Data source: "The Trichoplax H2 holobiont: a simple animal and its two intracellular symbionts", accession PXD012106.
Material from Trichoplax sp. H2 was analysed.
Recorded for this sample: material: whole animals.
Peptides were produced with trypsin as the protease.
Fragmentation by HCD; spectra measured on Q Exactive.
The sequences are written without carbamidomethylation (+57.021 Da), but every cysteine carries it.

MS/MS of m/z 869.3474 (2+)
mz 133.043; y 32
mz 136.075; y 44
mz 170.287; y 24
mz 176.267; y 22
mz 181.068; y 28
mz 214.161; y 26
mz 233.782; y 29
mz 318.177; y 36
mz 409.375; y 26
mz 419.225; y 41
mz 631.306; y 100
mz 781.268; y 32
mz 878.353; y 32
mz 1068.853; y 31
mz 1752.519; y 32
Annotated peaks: y3 318.18 | y4 419.23 | y6 631.31 | y8 878.35 | Imm-C(cam) 133.04 | Imm-Y 136.08
Top hit: YSCSTFNSCPDTNGK
Chance of being right: 0.90
Elemental formula: C70H104N20O28S2 | Cleavages seen: 4 of 14 | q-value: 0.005 | Observed mass: 1736.680 Da | Residues whose order the peaks leave open: Y1-N7, S8-C9, P10-D11, N13-K15